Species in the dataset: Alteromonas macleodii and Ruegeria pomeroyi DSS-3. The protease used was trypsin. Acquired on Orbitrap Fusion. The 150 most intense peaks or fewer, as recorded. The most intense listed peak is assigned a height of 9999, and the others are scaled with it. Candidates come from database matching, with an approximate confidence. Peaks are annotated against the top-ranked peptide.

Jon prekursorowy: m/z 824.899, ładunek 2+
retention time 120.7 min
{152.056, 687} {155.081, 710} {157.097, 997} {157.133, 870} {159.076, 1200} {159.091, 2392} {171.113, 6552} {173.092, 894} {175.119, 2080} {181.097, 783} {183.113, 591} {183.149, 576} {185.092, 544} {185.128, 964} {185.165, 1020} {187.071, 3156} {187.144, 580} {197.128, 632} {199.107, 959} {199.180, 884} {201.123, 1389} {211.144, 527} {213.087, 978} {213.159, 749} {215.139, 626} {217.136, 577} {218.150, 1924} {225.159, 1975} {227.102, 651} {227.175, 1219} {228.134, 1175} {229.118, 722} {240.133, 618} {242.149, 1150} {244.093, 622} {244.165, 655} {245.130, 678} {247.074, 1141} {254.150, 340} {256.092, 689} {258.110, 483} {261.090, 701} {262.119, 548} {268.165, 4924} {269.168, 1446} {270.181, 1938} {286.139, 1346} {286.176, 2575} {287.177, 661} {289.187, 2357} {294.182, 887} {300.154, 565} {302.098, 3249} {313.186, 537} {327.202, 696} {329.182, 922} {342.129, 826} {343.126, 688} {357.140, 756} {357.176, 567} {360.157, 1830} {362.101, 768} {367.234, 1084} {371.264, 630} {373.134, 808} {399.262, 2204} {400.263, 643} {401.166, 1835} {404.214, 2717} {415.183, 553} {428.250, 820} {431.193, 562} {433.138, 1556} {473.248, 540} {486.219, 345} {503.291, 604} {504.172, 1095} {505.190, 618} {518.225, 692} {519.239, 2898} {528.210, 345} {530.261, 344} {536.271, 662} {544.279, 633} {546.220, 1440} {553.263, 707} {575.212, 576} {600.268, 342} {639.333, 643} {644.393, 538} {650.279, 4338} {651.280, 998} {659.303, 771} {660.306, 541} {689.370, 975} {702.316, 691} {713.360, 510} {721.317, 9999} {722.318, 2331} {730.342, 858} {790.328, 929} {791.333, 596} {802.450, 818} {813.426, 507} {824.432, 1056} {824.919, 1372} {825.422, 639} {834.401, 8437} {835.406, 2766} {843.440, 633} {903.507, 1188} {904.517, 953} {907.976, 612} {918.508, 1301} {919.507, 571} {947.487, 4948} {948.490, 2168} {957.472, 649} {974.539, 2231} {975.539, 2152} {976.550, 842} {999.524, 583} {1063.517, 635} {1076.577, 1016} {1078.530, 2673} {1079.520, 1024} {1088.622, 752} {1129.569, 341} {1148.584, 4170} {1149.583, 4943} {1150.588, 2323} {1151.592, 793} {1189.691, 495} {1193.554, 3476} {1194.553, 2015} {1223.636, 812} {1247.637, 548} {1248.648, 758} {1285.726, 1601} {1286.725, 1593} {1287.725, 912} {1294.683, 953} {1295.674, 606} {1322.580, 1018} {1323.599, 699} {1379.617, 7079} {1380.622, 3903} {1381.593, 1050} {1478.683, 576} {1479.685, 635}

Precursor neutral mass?
That works out to 1647.783 Da: (m/z − 1.00728) × 2.

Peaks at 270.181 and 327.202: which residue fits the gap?
A gap of 57.021 fits glycine (G), residue mass 57.021.

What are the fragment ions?
157.097 -> VG internal, 157.133 -> LA-CO internal, 159.076 -> GE-CO internal, 171.113 -> b2+, 185.128 -> LA internal, 185.165 -> LV-CO internal, 187.071 -> GE internal, 199.180 -> LL-CO internal, 201.123 -> y2-NH3+, 213.159 -> LV internal, 217.136 -> ML-CO internal, 218.150 -> y2+, 227.175 -> LL internal, 245.130 -> ML internal, 247.074 -> DM internal, 258.110 -> DAA internal, 270.181 -> b3+, 286.139 -> VGE internal, 289.187 -> y3+, 302.098 -> GED internal, 327.202 -> b4+, 360.157 -> DML internal, 362.101 -> MDD internal, 373.134 -> DDAA internal, 401.166 -> VGED internal, 404.214 -> y4+, 431.193 -> LAMD internal, 433.138 -> GEDM internal, 519.239 -> y5+, 553.263 -> b6-H2O+, 650.279 -> y6+, 651.280 -> y6+ isotope, 702.316 -> b7+, 721.317 -> y7+, 722.318 -> y7+ isotope, 834.401 -> y8+, 835.406 -> y8+ isotope, 947.487 -> y9+, 948.490 -> y9+ isotope, 999.524 -> b10+, 1078.530 -> y10+, 1193.554 -> y11+, 1194.553 -> y11+ isotope, 1379.617 -> y13+, 1380.622 -> y13+ isotope, 1478.683 -> y14+, 1479.685 -> y14+ isotope

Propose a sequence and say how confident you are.
1. GLVGEDMLLAMDDAAK, 99%
Probable co-eluting peptide: ATILVPDEYLGDVLK [z=2] - 173.092 -> b2+, 286.176 -> b3+, 399.262 -> b4+, 644.393 -> y6+, 1148.584 -> y10+